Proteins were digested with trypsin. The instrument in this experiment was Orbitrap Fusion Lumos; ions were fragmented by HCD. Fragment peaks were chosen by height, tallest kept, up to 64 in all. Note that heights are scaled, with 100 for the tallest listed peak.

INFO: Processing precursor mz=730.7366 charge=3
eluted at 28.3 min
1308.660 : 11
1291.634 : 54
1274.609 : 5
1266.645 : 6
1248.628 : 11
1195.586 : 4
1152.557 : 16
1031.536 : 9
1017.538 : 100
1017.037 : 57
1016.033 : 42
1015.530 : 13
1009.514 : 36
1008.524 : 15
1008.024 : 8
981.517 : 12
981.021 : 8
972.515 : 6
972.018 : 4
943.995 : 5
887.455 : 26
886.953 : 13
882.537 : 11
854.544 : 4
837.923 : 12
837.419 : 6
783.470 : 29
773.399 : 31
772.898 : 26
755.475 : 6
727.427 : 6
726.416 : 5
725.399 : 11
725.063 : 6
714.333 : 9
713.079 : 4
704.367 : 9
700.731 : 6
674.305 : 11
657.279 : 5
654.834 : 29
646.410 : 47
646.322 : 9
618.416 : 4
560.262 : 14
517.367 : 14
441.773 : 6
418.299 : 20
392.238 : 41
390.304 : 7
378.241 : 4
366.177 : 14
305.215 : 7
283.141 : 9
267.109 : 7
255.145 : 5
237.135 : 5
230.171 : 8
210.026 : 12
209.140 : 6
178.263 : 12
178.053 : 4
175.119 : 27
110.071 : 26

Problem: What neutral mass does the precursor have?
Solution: It is 2189.188 Da, since (m/z − 1.00728) × 3 gives that value.

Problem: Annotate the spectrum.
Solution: 175.119 -> y1 +R, 560.262 -> y4 +PQC[+57.0215], 674.305 -> y5 +N, 1308.660 -> y11, 654.834 -> y11^2+, 704.367 -> y12^2+ +V, 772.898 -> y13^2+ +H, 837.419 -> y14^2+ +E, 886.953 -> y15^2+ +V, 418.299 -> b1 +[+304.2071]-L, 517.367 -> b2 +V, 646.410 -> b3 +E, 783.470 -> b4 +H, 392.238 -> b4^2+, 882.537 -> b5 +V, 441.773 -> b5^2+, 657.279 -> y5-NH3, 1291.634 -> y11-NH3, 646.322 -> y11-NH3^2+, 390.304 -> a1, 618.416 -> a3, 755.475 -> a4, 854.544 -> a5, 725.063 -> prec-NH3^3+, 209.140 -> internal-HV-CO, 237.135 -> internal-HV, 267.109 -> internal-EH, 283.141 -> internal-PGQ, 366.177 -> internal-VEH, 110.071 -> immonium H, 305.215 -> cleaved tag, 725.399 -> prec-NH3^3+ isotope, 773.399 -> y13^2+ isotope, 837.923 -> y14^2+ isotope, 887.455 -> y15^2+ isotope

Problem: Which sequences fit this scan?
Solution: [+304.2071]-LVEHVPGQPVRNPQC[+57.0215]R
Conf.: 0.99

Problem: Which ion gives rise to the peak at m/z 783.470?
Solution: m/z 783.470: b4, the first 4 residues (LVEH), charge 1+.

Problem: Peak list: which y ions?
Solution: y1, y4, y5, y11, y12, y13, y14 and y15.

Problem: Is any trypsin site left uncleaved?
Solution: The count is 1, after R11.